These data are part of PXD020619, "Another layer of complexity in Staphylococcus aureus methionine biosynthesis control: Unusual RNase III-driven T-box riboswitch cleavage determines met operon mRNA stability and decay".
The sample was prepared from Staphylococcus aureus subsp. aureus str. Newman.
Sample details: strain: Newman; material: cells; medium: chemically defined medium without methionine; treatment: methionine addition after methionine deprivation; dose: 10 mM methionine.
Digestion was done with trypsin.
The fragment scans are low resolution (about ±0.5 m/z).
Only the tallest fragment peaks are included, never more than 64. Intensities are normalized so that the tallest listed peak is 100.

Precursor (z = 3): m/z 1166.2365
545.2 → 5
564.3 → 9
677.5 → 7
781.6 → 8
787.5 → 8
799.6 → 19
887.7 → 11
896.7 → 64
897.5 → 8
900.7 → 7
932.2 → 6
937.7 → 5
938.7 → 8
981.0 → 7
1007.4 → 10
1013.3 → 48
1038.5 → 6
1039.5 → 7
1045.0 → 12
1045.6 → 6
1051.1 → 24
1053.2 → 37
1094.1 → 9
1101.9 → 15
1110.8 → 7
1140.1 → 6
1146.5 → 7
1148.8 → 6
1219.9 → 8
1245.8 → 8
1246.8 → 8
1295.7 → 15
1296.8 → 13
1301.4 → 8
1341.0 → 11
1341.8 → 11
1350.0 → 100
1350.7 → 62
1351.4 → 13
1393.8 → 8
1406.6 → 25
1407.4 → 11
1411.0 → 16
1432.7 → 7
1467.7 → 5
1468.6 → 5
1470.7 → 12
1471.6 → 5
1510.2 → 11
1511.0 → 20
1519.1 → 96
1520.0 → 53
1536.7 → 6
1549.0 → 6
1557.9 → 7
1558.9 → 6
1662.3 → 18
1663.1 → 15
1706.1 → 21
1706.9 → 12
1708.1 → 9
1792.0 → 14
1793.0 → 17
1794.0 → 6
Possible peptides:
1. AFELPKLPYAFDALEPHFDKETMEIHHDR (confidence 99%)
Mods: none | Molecular formula: C161H234N40O46S | Calculated monoisotopic mass: 3495.6922 Da | Error: -1.3 ppm | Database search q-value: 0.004 | Observed mass: 3495.688 Da | Stretches of unproven order: A1-L4, A10-F11, A13-E15, P16-H17, F18-D19, K20-E21, T22-E24, H26-D28
Matched peaks:
545.2 → 5 <unknown>
564.3 → 9 <y4>
677.5 → 7 <y5>
781.6 → 8 <b7-H2O>
787.5 → 8 <unknown>
799.6 → 19 <b7>
887.7 → 11 <y14-H2O^2>
896.7 → 64 <b8 or y14^2>
897.5 → 8 <unknown>
900.7 → 7 <unknown>
932.2 → 6 <unknown>
937.7 → 5 <unknown>
938.7 → 8 <unknown>
981.0 → 7 <unknown>
1007.4 → 10 <unknown>
1013.3 → 48 <y25^3>
1038.5 → 6 <y8>
1039.5 → 7 <unknown>
1045.0 → 12 <unknown>
1045.6 → 6 <unknown>
1051.1 → 24 <unknown>
1053.2 → 37 <y17^2>
1094.1 → 9 <unknown>
1101.9 → 15 <b19^2>
1110.8 → 7 <y18^2>
1140.1 → 6 <unknown>
1146.5 → 7 <unknown>
1148.8 → 6 <unknown>
1219.9 → 8 <y20^2>
1245.8 → 8 <unknown>
1246.8 → 8 <unknown>
1295.7 → 15 <y10>
1296.8 → 13 <y10+i>
1301.4 → 8 <y21^2>
1341.0 → 11 <unknown>
1341.8 → 11 <unknown>
1350.0 → 100 <y22^2>
1350.7 → 62 <unknown>
1351.4 → 13 <unknown>
1393.8 → 8 <unknown>
1406.6 → 25 <y23^2>
1407.4 → 11 <unknown>
1411.0 → 16 <b24^2>
1432.7 → 7 <unknown>
1467.7 → 5 <unknown>
1468.6 → 5 <unknown>
1470.7 → 12 <y24^2>
1471.6 → 5 <unknown>
1510.2 → 11 <unknown>
1511.0 → 20 <unknown>
1519.1 → 96 <y25^2>
1520.0 → 53 <unknown>
1536.7 → 6 <unknown>
1549.0 → 6 <unknown>
1557.9 → 7 <y12>
1558.9 → 6 <unknown>
1662.3 → 18 <b28^2>
1663.1 → 15 <unknown>
1706.1 → 21 <b15>
1706.9 → 12 <b15+i>
1708.1 → 9 <unknown>
1792.0 → 14 <y14>
1793.0 → 17 <y14+i>
1794.0 → 6 <unknown>